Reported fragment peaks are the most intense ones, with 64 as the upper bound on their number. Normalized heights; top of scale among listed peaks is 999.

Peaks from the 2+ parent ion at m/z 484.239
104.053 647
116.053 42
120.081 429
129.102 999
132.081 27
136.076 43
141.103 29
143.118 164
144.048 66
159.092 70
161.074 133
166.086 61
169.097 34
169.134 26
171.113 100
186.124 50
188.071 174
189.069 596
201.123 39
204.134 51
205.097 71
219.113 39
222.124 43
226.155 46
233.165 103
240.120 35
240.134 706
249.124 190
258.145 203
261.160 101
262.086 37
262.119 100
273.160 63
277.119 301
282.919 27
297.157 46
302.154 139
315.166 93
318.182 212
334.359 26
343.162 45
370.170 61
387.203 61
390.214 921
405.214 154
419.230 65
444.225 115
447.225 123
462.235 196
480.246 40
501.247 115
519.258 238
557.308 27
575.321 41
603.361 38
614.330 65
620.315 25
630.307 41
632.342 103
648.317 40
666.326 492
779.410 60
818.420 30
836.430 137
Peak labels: 104.053 M immonium, 120.081 F immonium, 143.118 int. GI-CO, 159.092 W immonium, 161.074 a2, 171.113 int. GI, 186.124 int. KG, 189.069 b2, 205.097 y1, 233.165 int. IF-CO, 240.134 int. EK-H2O, 249.124 int. FE-CO, 258.145 int. EK, 261.160 int. IF, 262.119 y2, 277.119 int. FE, 297.157 int. EKG-H2O, 302.154 b3, 315.166 int. EKG, 318.182 int. GIF, 387.203 int. FEK-H2O, 390.214 y3, 405.214 int. FEK, 447.225 int. GIFE, 462.235 int. FEKG, 501.247 y4-H2O, 519.258 y4, 648.317 y5-H2O, 666.326 y5, 779.410 y6, 818.420 y7-H2O, 836.430 y7
Candidate sequences:
* MGIFEKGW (99%)
Modifications: none; Formula: C46H66N10O11S; Share of listed intensity explained: 73%; Bonds covered: 7 of 7; Taxon: Caenorhabditis elegans; Order not fixed by the main ion series: none

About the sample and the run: The material is from Caenorhabditis elegans. Enzymatic digestion was performed using chymotrypsin.